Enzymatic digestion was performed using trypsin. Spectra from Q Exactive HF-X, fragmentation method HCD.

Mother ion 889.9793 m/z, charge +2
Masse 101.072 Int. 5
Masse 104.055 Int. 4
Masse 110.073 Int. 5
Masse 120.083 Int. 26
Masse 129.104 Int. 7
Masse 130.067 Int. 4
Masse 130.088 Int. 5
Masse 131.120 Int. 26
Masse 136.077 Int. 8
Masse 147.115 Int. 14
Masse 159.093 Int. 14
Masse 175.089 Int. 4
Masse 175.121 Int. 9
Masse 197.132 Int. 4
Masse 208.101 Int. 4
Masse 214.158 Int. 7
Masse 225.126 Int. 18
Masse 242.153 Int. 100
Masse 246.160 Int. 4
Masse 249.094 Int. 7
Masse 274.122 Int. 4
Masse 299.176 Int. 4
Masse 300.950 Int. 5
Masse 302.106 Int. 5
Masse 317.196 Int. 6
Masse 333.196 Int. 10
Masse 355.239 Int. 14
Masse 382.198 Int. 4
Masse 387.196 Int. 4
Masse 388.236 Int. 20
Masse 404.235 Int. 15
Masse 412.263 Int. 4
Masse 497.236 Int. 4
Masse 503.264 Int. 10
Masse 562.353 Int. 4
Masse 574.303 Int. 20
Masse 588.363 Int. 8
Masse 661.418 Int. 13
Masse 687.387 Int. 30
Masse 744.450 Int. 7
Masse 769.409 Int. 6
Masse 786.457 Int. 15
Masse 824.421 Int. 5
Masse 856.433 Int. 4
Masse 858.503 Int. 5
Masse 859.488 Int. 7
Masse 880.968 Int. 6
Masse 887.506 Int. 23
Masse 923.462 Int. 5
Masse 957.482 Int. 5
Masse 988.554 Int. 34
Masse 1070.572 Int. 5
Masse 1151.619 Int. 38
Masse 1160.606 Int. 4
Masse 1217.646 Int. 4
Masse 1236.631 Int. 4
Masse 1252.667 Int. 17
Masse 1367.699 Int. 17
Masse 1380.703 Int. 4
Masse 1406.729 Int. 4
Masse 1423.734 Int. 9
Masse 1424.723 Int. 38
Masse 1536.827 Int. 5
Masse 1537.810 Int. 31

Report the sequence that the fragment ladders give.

At charge 2+, a precursor m/z of 889.9793 gives a neutral mass of 1777.944 Da.

Reading from the C-terminal end, the y series starts at water plus a proton (19.018):
y1 175.121: +156.103 = R
y2 246.160: +71.039 = A
y3 317.196: +71.036 = A
y4 388.236: +71.040 = A
y5 503.264: +115.028 = D
y6 574.303: +71.039 = A
y7 687.387: +113.084 = L/I
y8 786.457: +99.070 = V
y9 887.506: +101.049 = T
y10 988.554: +101.048 = T
y11 1151.619: +163.065 = Y
y12 1252.667: +101.048 = T
y13 1367.699: +115.032 = a mass that would fit D
y14 1424.723: +57.024 = G
y15 1537.810: +113.087 = L/I
What remains between the final y ion and the whole peptide (MH+)? 241.14 = a gap that fits L/I + Q (order open)

b series read N-terminus first; origin at a proton (1.007):
b2 242.153: +241.146 = a gap that fits L/I + Q (order open)
b3 355.239: +113.086 = L/I
b4 412.263: +57.024 = G

These singly charged ions give only part of the sequence: [241.146]LG[115.032]TYTTVLADAAAR. Any L could be I.

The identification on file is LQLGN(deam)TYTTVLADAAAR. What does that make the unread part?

241.146: LQ, 241.143 by calculation
115.032: N(deam), 115.027 by calculation
Its calculated mass is 1777.921 Da, and the precursor gives 1777.944.

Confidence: firm
Annotation: b2 (242.153); y14 (1424.723); y11 (1151.619); y10 (988.554); y15 (1537.810); y7 (687.387); y9 (887.506); y6 (574.303); y4 (388.236); b2-NH3 (225.126); y12 (1252.667); y13 (1367.699); y8 (786.457); b3 (355.239); y5 (503.264); y1 (175.121); immonium Y (136.077); a2 (214.158); y15²⁺ (769.409); p-H2O²⁺ (880.968); y3 (317.196); immonium Q (101.072); QLG internal (299.176); LGN(deam)T internal (387.196); b4 (412.263); y2 (246.160)